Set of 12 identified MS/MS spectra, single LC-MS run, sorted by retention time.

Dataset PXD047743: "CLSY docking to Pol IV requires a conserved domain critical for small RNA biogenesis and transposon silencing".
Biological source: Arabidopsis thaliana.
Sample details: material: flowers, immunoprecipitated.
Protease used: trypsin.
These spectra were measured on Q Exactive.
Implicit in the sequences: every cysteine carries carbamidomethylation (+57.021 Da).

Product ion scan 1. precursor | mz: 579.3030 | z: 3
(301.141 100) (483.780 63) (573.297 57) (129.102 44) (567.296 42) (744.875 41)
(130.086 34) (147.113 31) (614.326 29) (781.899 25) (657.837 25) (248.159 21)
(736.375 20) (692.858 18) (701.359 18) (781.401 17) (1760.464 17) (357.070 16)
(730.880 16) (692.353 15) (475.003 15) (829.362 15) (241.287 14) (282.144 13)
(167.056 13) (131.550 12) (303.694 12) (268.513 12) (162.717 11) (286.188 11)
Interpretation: QRRPLISDSSSSSSTK
ID confidence: high
Not ruled out: none close
Calculated monoisotopic mass: 1734.8860 Da | Neutral mass: 1734.887 Da
Marked peaks:
m/z 129.102: y1-H2O
m/z 130.086: y1-NH3
m/z 147.113: y1
m/z 248.159: y2
m/z 483.780: b8++
m/z 573.297: parent-H2O+++
m/z 614.326: b11++
m/z 657.837: b12++
m/z 692.353: b13-H2O++
m/z 692.858: b13-H2O++ isotope
m/z 701.359: b13++
m/z 744.875: b14++

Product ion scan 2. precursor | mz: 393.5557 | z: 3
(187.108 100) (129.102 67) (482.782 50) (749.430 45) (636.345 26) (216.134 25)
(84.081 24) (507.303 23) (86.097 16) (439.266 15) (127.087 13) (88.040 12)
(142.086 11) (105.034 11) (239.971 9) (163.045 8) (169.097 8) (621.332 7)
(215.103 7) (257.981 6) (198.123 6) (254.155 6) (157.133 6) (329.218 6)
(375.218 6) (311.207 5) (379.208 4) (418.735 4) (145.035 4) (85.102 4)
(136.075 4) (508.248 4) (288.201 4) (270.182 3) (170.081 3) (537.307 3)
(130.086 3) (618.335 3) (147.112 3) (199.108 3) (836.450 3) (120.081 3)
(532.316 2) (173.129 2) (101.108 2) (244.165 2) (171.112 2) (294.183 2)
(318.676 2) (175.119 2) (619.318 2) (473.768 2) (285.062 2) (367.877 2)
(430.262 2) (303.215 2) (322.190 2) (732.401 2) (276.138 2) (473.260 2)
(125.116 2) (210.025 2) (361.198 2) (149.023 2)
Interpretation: DVSKLEGFRK
ID confidence: very high
Not ruled out: none close
Calculated monoisotopic mass: 1177.6455 Da | Neutral mass: 1177.645 Da
Marked peaks:
m/z 84.081: Imm-K-NH3
m/z 86.097: Imm-L/I
m/z 88.040: a1
m/z 101.108: Imm-K
m/z 120.081: Imm-F
m/z 129.102: y1-H2O
m/z 130.086: y1-NH3
m/z 147.112: y1
m/z 187.108: a2
m/z 198.123: int. SK-H2O
m/z 215.103: b2
m/z 216.134: int. SK
m/z 254.155: y4++
m/z 303.215: y2
m/z 311.207: int. SKL-H2O
m/z 318.676: y5++
m/z 322.190: y8+++
m/z 329.218: int. SKL
m/z 361.198: int. GFR
m/z 375.218: y6++
m/z 430.262: y7-H2O++
m/z 439.266: y7++
m/z 482.782: y8++
m/z 507.303: y4
m/z 532.316: y9++
m/z 618.335: y5-H2O
m/z 619.318: y5-NH3
m/z 636.345: y5
m/z 732.401: y6-NH3
m/z 749.430: y6

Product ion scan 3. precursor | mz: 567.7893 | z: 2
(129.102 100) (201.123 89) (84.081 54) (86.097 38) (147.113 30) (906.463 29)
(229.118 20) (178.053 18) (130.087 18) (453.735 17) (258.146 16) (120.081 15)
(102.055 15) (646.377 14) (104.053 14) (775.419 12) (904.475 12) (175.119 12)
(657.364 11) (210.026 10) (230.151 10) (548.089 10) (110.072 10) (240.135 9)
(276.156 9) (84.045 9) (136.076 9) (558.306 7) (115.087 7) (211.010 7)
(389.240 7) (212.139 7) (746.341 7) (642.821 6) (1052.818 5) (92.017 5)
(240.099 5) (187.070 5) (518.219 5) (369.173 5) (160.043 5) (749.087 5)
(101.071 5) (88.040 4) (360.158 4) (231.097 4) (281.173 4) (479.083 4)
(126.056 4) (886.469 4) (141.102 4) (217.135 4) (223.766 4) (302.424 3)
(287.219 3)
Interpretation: DIMEKEIEK
ID confidence: very high
Not ruled out: none close
Calculated monoisotopic mass: 1133.5638 Da | Neutral mass: 1133.564 Da
Marked peaks:
m/z 84.045: Imm-E-H2O
m/z 84.081: Imm-K-NH3
m/z 86.097: Imm-L/I
m/z 88.040: a1
m/z 102.055: Imm-E
m/z 104.053: Imm-M
m/z 129.102: y1-H2O
m/z 130.087: y1-NH3
m/z 147.113: y1
m/z 201.123: a2
m/z 229.118: b2
m/z 258.146: y2-H2O
m/z 276.156: y2
m/z 360.158: b3
m/z 389.240: y3
m/z 453.735: y7++
m/z 646.377: y5
m/z 746.341: b6
m/z 775.419: y6
m/z 906.463: y7

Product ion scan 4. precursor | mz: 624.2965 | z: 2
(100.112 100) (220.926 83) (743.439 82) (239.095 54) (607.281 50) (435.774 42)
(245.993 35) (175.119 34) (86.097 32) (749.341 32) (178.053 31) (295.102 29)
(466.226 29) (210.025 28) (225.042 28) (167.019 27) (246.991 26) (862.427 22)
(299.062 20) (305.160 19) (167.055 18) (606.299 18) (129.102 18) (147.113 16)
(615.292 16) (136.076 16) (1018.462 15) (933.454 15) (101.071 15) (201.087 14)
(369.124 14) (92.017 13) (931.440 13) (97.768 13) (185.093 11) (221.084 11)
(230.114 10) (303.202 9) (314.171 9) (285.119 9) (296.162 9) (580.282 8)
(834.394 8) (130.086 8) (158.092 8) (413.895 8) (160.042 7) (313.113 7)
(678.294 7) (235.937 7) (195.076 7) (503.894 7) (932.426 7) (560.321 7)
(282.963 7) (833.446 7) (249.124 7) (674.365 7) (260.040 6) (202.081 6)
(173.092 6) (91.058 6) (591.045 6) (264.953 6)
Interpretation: QTSPCNWAGVK
ID confidence: high
Not ruled out: none close
Calculated monoisotopic mass: 1246.5765 Da | Neutral mass: 1246.578 Da
Marked peaks:
m/z 101.071: a1
m/z 129.102: y1-H2O
m/z 130.086: y1-NH3
m/z 147.113: y1
m/z 230.114: b2
m/z 303.202: y3
m/z 466.226: y8++
m/z 560.321: y5
m/z 615.292: parent-H2O++
m/z 674.365: y6
m/z 834.394: y7
m/z 931.440: y8

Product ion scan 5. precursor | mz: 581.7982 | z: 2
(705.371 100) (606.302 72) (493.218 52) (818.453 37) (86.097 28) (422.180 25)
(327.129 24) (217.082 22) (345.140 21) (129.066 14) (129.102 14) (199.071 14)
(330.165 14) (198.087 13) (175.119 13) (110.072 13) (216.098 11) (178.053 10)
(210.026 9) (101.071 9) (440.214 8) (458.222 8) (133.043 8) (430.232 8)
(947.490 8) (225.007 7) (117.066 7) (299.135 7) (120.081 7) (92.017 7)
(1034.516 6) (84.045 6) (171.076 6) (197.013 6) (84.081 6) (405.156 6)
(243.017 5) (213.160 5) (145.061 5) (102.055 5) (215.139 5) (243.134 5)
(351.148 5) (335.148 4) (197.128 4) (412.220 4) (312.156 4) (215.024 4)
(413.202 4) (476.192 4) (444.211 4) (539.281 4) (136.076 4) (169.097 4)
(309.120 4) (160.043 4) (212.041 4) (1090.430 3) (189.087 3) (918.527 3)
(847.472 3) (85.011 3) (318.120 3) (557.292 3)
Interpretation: GASEIVLASCR
ID confidence: very high
Not ruled out: none close
Calculated monoisotopic mass: 1161.5812 Da | Neutral mass: 1161.582 Da
Marked peaks:
m/z 84.045: Imm-E-H2O
m/z 86.097: Imm-L/I
m/z 101.071: a2
m/z 102.055: Imm-E
m/z 129.066: b2
m/z 133.043: Imm-C(cam)
m/z 175.119: y1
m/z 189.087: int. SE-CO
m/z 198.087: b3-H2O
m/z 199.071: int. SE-H2O
m/z 213.160: int. IV
m/z 215.139: int. EI-CO
m/z 216.098: b3
m/z 217.082: int. SE
m/z 243.134: int. EI
m/z 312.156: int. SEI-H2O
m/z 318.120: y2-NH3
m/z 327.129: b4-H2O
m/z 330.165: int. SEI
m/z 335.148: y2
m/z 345.140: b4
m/z 405.156: y3-NH3
m/z 422.180: y3
m/z 430.232: a5
m/z 440.214: b5-H2O
m/z 458.222: b5
m/z 476.192: y4-NH3
m/z 493.218: y4
m/z 539.281: b6-H2O
m/z 557.292: b6
m/z 606.302: y5
m/z 705.371: y6
m/z 818.453: y7
m/z 947.490: y8
m/z 1034.516: y9

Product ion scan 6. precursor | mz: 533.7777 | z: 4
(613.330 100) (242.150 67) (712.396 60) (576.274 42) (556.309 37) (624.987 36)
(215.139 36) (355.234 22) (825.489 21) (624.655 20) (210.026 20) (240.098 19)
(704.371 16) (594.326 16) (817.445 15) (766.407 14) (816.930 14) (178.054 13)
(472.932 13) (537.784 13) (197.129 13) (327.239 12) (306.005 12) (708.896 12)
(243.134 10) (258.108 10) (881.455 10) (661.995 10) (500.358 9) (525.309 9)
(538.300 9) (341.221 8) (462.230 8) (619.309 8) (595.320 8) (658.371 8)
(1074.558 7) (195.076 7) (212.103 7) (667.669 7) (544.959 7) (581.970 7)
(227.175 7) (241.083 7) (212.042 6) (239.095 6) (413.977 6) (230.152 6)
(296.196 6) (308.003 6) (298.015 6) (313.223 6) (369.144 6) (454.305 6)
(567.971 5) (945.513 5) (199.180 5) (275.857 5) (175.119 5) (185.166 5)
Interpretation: LEQETDTKIEQLKNEASR
ID confidence: very high
Not ruled out: none close
Calculated monoisotopic mass: 2131.0757 Da | Neutral mass: 2131.082 Da
Marked peaks:
m/z 175.119: y1
m/z 215.139: a2
m/z 243.134: b2
m/z 462.230: y4
m/z 472.932: y12+++
m/z 537.784: y9++
m/z 544.959: y14+++
m/z 576.274: y5
m/z 594.326: y10++
m/z 658.371: y11++
m/z 704.371: y6
m/z 708.896: y12++
m/z 766.407: y13++
m/z 816.930: y14++
m/z 817.445: y7
m/z 881.455: y15++
m/z 945.513: y8
m/z 1074.558: y9
Probably co-isolated: GALLVGPPGTGK (2+), giving b3 242.150, b4 355.234, b5 454.305, y6 556.309, y7 613.330, y8 712.396, y9 825.489

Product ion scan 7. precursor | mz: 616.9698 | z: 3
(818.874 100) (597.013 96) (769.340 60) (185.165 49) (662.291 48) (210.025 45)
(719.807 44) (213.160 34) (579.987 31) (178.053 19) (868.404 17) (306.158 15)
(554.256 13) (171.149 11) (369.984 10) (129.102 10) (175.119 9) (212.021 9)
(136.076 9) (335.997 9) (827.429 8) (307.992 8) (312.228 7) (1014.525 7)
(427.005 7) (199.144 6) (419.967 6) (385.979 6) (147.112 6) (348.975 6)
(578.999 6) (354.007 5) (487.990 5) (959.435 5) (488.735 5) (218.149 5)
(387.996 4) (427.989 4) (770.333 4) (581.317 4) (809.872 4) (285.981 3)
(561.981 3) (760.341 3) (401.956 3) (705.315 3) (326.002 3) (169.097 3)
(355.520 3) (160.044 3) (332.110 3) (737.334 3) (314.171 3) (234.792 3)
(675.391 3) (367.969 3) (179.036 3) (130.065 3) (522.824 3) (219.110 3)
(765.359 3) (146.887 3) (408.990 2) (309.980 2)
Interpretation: IVVVDSEMPSRGGSEMR
ID confidence: very high
Not ruled out: none close
Calculated monoisotopic mass: 1847.8870 Da | Neutral mass: 1847.888 Da
Marked peaks:
m/z 171.149: int. VV-CO
m/z 175.119: y1
m/z 185.165: a2
m/z 199.144: int. VV
m/z 213.160: b2
m/z 306.158: y2
m/z 312.228: b3
m/z 314.171: int. VVD
m/z 332.110: int. DSE
m/z 488.735: y9++
m/z 554.256: y10++
m/z 662.291: y12++
m/z 719.807: y13++
m/z 760.341: y14-H2O++
m/z 769.340: y14++
m/z 809.872: y15-H2O++
m/z 818.874: y15++
m/z 868.404: y16++
m/z 959.435: y9-NH3

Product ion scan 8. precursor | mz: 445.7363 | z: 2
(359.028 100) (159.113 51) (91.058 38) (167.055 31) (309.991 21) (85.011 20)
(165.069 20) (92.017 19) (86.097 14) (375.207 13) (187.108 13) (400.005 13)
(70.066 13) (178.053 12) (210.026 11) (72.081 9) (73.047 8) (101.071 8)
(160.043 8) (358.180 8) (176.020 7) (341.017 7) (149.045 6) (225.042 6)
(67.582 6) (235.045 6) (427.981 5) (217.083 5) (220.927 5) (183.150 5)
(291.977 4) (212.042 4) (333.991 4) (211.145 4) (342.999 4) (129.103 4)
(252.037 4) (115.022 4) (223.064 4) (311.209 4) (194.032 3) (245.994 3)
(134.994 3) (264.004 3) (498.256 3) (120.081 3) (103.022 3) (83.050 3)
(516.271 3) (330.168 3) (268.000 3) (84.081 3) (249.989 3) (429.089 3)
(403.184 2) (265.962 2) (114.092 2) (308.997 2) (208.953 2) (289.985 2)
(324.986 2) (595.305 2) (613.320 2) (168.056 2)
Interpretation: ATETLPMK
ID confidence: high
Not ruled out: none close
Calculated monoisotopic mass: 889.4579 Da | Neutral mass: 889.458 Da
Marked peaks:
m/z 70.066: Imm-P
m/z 84.081: Imm-K-NH3
m/z 86.097: Imm-L/I
m/z 129.103: y1-H2O
m/z 358.180: y3-NH3
m/z 375.207: y3
m/z 403.184: b4
m/z 498.256: b5-H2O
m/z 516.271: b5
m/z 595.305: b6-H2O
m/z 613.320: b6

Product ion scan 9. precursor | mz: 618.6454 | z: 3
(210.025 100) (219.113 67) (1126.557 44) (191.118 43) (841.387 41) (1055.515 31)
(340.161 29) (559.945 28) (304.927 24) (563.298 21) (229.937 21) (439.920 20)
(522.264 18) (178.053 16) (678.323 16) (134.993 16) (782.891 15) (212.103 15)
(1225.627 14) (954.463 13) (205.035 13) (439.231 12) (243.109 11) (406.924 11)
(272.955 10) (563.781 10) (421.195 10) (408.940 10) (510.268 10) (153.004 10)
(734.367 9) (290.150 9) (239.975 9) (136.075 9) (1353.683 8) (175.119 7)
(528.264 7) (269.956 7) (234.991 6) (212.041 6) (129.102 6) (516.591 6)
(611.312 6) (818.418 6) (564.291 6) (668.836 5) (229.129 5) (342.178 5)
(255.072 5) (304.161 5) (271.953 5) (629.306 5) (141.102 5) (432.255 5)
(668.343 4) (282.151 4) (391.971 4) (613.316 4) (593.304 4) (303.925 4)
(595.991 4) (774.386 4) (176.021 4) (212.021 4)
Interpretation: FAAPNQVATIYDMKER
ID confidence: very high
Not ruled out: none close
Calculated monoisotopic mass: 1852.9142 Da | Neutral mass: 1852.914 Da
Marked peaks:
m/z 136.075: Imm-Y
m/z 175.119: y1
m/z 191.118: a2
m/z 212.103: int. PN
m/z 219.113: b2
m/z 243.109: int. NQ
m/z 282.151: y4++
m/z 290.150: b3
m/z 304.161: y2
m/z 340.161: int. PNQ
m/z 342.178: int. NQV
m/z 421.195: y6++
m/z 432.255: y3
m/z 439.231: int. PNQV
m/z 510.268: int. PNQVA
m/z 522.264: y13+++
m/z 528.264: y8++
m/z 563.298: y4
m/z 563.781: y9++
m/z 611.312: int. PNQVAT
m/z 613.316: y10++
m/z 629.306: b6
m/z 668.343: y11-H2O++
m/z 668.836: y11-NH3++
m/z 678.323: y5
m/z 734.367: y12++
m/z 774.386: y13-NH3++
m/z 782.891: y13++
m/z 818.418: y14++
m/z 841.387: y6
m/z 954.463: y7
m/z 1055.515: y8
m/z 1126.557: y9
m/z 1225.627: y10
m/z 1353.683: y11

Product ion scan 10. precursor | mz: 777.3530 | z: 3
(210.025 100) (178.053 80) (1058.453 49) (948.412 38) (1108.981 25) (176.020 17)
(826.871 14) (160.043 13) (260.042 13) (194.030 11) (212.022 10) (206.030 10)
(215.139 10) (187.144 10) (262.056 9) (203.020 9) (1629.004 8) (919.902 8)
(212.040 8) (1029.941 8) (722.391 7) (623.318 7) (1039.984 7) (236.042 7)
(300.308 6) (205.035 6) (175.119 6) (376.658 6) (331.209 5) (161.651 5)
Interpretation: LTGYGGEGGREWDDDVYEGVR
ID confidence: high
Not ruled out: none close
Calculated monoisotopic mass: 2329.0247 Da | Neutral mass: 2329.037 Da
Marked peaks:
m/z 175.119: y1
m/z 187.144: a2
m/z 215.139: b2
m/z 331.209: y3
m/z 623.318: y5
m/z 722.391: y6
m/z 826.871: y14++
m/z 919.902: y16++
m/z 948.412: y17++
m/z 1029.941: y18++
m/z 1058.453: y19++
m/z 1108.981: y20++

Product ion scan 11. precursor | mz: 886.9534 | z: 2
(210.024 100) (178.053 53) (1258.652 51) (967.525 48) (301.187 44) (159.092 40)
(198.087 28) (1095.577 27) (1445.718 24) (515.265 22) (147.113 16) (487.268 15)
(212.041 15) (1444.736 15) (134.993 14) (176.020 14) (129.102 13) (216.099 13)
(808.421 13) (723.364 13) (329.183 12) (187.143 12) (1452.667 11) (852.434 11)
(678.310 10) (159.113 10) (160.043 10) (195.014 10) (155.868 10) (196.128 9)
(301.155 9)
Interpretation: ASGLWYQSFLRDTTK
ID confidence: high
Not ruled out: none close
Calculated monoisotopic mass: 1771.8893 Da | Neutral mass: 1771.892 Da
Marked peaks:
m/z 129.102: y1-H2O
m/z 147.113: y1
m/z 159.092: Imm-W
m/z 198.087: b3-H2O
m/z 216.099: b3
m/z 301.187: a4
m/z 329.183: b4
m/z 487.268: a5
m/z 515.265: b5
m/z 967.525: y8
m/z 1095.577: y9
m/z 1258.652: y10
m/z 1444.736: y11

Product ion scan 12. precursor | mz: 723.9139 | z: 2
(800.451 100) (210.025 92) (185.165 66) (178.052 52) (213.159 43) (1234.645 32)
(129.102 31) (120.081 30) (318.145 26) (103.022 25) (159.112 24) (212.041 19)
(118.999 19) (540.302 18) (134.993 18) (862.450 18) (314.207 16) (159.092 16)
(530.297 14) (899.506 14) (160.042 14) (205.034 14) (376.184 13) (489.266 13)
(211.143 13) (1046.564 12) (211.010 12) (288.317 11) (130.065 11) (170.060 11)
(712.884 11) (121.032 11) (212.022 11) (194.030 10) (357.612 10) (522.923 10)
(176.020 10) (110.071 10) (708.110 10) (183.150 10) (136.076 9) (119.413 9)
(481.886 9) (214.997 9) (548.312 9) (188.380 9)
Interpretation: LVTSFVPTLLDNK
ID confidence: very high
Not ruled out: none close
Calculated monoisotopic mass: 1445.8130 Da | Neutral mass: 1445.813 Da
Marked peaks:
m/z 120.081: Imm-F
m/z 129.102: y1-H2O
m/z 185.165: a2
m/z 213.159: b2
m/z 314.207: b3
m/z 376.184: y3
m/z 489.266: y4
m/z 530.297: b5-H2O
m/z 540.302: int. PTLLD
m/z 548.312: b5
m/z 800.451: y7
m/z 899.506: y8
m/z 1234.645: y11